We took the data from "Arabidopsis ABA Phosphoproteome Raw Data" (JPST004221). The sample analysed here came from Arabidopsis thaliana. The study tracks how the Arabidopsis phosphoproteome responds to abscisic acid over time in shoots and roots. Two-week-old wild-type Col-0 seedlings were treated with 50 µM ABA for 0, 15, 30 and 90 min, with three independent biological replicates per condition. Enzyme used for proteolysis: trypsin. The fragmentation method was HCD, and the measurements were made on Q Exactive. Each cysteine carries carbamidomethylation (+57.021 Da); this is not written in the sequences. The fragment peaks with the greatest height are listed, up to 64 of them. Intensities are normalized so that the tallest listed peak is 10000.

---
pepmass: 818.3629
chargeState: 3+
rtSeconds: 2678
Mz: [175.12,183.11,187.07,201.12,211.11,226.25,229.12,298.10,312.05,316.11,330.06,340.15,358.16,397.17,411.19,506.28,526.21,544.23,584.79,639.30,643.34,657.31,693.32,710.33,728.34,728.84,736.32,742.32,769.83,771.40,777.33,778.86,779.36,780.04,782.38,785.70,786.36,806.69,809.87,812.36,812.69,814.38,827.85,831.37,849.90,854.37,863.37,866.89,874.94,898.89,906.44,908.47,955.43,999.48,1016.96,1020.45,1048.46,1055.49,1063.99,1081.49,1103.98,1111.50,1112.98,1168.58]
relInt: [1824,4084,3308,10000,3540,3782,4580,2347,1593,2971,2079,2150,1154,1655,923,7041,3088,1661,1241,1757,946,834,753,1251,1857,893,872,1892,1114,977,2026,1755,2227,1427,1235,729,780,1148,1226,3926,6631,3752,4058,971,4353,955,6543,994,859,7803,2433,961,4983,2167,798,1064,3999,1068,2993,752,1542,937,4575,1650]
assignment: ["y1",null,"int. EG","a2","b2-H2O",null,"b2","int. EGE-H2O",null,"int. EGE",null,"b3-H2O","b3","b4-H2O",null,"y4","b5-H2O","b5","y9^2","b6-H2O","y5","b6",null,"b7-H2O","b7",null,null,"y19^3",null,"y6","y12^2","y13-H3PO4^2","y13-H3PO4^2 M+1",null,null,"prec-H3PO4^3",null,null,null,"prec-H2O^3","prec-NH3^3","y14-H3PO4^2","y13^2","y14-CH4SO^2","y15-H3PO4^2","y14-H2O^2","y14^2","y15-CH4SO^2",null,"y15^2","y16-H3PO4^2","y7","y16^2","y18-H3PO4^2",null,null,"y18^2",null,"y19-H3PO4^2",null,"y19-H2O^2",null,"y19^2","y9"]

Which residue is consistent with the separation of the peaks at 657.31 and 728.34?
Peak-to-peak difference 71.03; matches alanine (A), residue mass 71.04.

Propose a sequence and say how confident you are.
EVEGELAATAM[Oxidation]S[Phospho]PYHQHPPHR, 99%